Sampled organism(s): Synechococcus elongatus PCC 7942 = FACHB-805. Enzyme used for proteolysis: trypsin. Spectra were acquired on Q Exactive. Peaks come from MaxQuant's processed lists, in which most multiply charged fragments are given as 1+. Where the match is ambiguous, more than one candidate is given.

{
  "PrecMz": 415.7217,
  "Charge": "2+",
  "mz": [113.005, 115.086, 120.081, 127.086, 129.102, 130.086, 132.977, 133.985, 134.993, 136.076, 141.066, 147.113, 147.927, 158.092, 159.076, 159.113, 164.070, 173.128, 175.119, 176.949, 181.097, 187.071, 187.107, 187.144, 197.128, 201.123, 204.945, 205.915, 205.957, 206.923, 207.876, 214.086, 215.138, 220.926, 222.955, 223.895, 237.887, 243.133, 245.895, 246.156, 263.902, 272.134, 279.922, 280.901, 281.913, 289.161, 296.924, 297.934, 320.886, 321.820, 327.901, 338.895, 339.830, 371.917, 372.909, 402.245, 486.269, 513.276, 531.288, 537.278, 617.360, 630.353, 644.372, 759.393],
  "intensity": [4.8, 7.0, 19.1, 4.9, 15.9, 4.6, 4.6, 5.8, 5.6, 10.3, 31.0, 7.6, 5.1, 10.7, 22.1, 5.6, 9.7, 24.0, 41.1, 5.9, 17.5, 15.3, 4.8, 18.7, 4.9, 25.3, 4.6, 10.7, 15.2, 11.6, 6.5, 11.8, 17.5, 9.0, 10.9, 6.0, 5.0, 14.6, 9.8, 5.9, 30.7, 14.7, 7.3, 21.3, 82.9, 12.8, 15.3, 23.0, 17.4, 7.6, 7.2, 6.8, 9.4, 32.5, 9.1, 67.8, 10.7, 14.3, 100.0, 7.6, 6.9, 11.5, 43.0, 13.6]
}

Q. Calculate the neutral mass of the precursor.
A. That works out to 829.429 Da: (m/z − 1.00728) × 2.

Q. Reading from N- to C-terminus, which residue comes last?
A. R (arginine).

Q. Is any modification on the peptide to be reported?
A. Yes, list deamidation on Q4.

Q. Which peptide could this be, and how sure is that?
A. ADIQ[Deamidated]INR [high]

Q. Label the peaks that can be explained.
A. y1 175.119; y2 289.161; y3 402.245; y4 531.288; y5 644.372; y6 759.393; b2 187.071; y1-NH3 158.092; y2-NH3 272.134; y4-H2O 513.276; a2 159.076

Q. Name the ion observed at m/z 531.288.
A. The ion observed at m/z 531.288 is y4. It represents the last 4 residues (QINR), charge 1+.

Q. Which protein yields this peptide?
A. Large ribosomal subunit protein bL20 (rplT, Q31NR2), residues 86 to 92.

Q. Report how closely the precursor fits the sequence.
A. Taking 415.7220 as the calculated m/z, the error equals -0.6 ppm.